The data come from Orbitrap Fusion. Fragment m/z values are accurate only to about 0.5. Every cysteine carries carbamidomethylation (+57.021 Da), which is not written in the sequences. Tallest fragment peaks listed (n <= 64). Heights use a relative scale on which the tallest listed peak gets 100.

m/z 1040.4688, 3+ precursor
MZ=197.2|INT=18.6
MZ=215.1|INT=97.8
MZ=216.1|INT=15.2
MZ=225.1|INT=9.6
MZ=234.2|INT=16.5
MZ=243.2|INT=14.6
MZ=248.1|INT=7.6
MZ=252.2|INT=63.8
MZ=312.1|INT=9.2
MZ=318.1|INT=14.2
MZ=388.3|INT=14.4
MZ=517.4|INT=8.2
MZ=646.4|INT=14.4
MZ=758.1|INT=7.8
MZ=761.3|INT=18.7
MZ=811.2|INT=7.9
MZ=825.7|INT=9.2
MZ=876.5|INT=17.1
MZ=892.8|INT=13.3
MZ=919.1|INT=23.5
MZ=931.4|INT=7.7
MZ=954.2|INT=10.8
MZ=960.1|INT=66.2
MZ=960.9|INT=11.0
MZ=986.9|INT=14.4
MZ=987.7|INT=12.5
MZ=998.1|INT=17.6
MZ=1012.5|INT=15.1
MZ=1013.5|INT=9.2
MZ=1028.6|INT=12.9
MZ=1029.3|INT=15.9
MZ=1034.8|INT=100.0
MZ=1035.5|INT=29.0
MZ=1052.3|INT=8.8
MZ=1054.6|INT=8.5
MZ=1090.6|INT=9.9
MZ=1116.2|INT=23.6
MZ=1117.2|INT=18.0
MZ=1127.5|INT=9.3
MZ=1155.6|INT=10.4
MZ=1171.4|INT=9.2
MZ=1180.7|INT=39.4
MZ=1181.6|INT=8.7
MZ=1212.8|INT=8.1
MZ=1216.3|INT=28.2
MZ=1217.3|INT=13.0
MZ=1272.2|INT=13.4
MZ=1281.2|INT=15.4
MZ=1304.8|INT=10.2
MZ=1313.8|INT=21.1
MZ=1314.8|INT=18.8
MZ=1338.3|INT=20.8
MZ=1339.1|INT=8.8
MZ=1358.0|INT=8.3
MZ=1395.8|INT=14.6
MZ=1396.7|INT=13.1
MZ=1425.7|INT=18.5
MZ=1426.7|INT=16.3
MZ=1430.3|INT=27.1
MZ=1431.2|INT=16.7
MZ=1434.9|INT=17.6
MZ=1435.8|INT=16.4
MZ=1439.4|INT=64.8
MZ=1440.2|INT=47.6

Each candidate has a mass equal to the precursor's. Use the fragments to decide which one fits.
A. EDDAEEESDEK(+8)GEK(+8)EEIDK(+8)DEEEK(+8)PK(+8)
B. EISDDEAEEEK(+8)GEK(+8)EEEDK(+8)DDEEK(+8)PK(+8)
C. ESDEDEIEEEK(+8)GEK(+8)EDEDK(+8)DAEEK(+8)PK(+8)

B = EISDDEAEEEK(+8)GEK(+8)EEEDK(+8)DDEEK(+8)PK(+8).

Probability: 99%
Ion assignments: 1034.8 (precursor-18^3) | 215.1 (a2) | 960.1 (y24^3) | 1439.4 (y24^2) | 252.2 (y2) | 1180.7 (y19^2) | 1216.3 (y20^2) | 1116.2 (y18^2) | 919.1 (y15^2) | 1338.3 (y22^2) | 761.3 (y6) | 1425.7 (b24-18^2) | 1434.9 (b24^2) | 876.5 (y7) | 234.2 (y2-18) | 1012.5 (y8) | 243.2 (b2) | 1395.8 (y23^2) | 388.3 (y3) | 986.9 (y16^2) | 646.4 (y5) | 225.1 (b2-18) | 1127.5 (y9) | 312.1 (b3-18) | 1013.5 (y8 iso1) | 825.7 (b21^3 or y13^2) | 1054.6 (b18^2) | 517.4 (y4) | 811.2 (y20^3) | 758.1 (y12^2)